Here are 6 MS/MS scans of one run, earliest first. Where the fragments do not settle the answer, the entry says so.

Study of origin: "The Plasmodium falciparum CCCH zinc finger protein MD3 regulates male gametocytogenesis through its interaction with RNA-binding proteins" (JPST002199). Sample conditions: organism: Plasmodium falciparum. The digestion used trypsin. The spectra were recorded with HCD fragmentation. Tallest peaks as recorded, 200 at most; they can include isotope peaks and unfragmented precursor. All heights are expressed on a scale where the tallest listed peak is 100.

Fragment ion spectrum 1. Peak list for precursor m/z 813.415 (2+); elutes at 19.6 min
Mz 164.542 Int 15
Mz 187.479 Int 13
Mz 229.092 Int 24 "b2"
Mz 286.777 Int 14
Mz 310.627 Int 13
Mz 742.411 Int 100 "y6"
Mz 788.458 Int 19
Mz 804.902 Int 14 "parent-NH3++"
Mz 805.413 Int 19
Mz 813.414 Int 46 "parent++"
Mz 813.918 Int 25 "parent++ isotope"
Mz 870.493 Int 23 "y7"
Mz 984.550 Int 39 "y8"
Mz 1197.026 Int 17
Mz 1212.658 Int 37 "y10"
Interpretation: NNGQDINKPEVIER, 0.90
Intensity explained: 74%
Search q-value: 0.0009
Observed mass: 1624.815 Da

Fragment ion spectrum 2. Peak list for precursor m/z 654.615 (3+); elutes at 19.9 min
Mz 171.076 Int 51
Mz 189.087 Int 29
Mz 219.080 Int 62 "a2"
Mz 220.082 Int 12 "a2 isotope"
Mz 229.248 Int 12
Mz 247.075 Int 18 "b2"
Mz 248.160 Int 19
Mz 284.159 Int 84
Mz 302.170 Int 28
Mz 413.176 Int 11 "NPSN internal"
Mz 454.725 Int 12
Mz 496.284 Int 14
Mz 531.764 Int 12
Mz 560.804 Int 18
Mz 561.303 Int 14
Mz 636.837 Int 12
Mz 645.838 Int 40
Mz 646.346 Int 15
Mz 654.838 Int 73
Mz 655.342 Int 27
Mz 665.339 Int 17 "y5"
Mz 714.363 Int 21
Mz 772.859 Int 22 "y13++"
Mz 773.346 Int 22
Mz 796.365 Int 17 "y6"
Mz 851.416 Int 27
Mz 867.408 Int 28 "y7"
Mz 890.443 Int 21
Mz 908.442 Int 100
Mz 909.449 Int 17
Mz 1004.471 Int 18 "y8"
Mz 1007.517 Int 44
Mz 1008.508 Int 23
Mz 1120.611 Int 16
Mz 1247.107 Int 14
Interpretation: DMGNPSNNQHAMNNVYR, 0.90
Intensity explained: 21%
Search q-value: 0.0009
Observed mass: 1960.823 Da

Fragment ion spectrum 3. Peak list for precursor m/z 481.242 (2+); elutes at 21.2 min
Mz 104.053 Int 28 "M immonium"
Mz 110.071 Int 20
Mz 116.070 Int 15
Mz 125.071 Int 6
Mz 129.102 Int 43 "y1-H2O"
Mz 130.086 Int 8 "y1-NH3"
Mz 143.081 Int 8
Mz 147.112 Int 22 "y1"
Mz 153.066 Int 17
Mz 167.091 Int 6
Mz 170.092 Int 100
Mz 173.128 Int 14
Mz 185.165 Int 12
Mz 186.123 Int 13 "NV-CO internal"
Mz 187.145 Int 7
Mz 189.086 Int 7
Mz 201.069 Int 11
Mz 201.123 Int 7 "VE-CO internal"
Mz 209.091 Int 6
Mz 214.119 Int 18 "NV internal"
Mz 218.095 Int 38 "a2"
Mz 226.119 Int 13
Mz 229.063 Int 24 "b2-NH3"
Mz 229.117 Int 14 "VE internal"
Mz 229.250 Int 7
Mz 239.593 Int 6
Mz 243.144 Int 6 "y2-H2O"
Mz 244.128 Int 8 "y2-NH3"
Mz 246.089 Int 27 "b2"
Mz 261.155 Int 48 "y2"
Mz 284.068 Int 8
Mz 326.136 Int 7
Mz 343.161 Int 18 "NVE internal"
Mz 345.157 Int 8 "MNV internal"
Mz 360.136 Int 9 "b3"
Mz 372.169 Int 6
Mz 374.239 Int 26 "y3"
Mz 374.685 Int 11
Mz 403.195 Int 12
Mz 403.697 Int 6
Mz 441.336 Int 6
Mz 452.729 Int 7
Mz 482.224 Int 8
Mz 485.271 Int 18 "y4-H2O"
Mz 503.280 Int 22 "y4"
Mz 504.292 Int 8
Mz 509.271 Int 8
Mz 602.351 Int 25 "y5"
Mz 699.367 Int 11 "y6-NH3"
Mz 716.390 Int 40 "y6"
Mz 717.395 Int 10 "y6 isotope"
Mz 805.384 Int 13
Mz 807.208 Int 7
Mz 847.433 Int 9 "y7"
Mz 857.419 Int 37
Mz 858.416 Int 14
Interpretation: NMNVELNK, 0.99
Intensity explained: 55%
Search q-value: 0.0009
Observed mass: 960.469 Da

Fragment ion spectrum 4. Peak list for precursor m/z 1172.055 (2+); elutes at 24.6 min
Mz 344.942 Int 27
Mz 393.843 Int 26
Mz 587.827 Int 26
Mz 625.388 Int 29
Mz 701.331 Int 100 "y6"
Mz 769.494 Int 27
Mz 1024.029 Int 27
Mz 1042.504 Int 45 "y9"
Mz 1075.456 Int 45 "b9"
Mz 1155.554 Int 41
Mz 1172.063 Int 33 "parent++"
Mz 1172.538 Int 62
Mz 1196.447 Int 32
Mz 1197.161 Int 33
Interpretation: (pyro)-QNNENSNKYIIQNVPNNNSR, 0.60
Observed mass: 2342.095 Da

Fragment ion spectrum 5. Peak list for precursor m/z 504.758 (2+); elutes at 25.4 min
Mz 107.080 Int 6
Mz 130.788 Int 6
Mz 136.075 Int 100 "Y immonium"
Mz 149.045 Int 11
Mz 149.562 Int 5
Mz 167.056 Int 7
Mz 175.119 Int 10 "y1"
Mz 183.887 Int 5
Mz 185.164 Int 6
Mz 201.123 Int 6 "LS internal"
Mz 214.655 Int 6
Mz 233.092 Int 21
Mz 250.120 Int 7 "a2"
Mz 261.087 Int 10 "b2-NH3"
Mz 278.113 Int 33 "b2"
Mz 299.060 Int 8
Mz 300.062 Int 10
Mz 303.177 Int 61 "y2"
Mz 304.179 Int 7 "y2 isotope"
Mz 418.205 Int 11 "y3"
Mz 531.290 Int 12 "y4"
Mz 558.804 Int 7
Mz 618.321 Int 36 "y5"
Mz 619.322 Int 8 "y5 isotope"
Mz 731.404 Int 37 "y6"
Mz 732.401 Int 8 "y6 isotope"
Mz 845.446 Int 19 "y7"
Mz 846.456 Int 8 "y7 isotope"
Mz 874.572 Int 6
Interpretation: YNLSLDQR, 0.99
Intensity explained: 78%
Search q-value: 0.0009
Observed mass: 1007.501 Da

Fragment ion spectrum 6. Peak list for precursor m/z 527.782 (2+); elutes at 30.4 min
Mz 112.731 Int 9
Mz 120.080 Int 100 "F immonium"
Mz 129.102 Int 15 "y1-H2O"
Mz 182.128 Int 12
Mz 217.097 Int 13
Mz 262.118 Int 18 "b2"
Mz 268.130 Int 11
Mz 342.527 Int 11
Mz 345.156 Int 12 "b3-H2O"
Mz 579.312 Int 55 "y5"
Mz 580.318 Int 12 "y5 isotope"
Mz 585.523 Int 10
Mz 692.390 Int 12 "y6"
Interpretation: FNTLPTSFK, 0.90
Intensity explained: 77%
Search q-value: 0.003
Observed mass: 1053.549 Da